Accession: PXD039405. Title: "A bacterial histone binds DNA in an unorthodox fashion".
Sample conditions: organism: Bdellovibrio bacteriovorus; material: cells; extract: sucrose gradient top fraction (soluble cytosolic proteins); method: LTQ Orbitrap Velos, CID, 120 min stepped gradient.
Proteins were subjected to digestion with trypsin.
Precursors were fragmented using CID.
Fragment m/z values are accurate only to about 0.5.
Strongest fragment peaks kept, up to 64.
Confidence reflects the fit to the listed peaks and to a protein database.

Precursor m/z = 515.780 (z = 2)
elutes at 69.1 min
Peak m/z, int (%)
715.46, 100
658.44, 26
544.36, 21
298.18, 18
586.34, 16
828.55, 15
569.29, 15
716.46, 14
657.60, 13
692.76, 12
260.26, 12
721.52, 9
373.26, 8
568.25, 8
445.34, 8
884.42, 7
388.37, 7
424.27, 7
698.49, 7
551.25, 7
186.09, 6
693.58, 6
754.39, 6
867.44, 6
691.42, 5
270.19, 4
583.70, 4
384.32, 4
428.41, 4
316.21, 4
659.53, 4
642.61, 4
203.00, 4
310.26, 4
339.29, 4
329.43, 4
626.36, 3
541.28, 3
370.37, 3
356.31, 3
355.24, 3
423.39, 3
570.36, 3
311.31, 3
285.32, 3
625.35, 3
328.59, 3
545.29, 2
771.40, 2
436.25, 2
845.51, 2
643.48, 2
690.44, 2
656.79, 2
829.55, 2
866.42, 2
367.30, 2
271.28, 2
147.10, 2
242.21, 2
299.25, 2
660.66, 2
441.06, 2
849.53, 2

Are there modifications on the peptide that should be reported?
No.

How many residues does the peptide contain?
A total of 10 residues.

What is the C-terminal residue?
That is lysine (K).

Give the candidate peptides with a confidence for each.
{"DSLGNVGQIK": 0.99}

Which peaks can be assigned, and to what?
147.10 -> y1, 260.26 -> y2, 388.37 -> y3, 445.34 -> y4, 544.36 -> y5, 658.44 -> y6, 715.46 -> y7, 828.55 -> y8, 316.21 -> b3, 373.26 -> b4, 586.34 -> b6, 771.40 -> b8, 884.42 -> b9, 242.21 -> y2-H2O, 370.37 -> y3-H2O, 698.49 -> y7-NH3, 298.18 -> b3-H2O, 355.24 -> b4-H2O, 568.25 -> b6-H2O, 569.29 -> b6-NH3, 625.35 -> b7-H2O, 626.36 -> b7-NH3, 754.39 -> b8-NH3, 866.42 -> b9-H2O, 867.44 -> b9-NH3, 545.29 -> y5 13C, 570.36 -> b6-NH3 13C, 659.53 -> y6 13C, 716.46 -> y7 13C, 829.55 -> y8 13C

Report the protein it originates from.
Quercetin 2,3-dioxygenase (AZI86_03155, A0A150WNV3, Bdellovibrio bacteriovorus), residues 78 to 87; number of other genes with the same peptide: 1.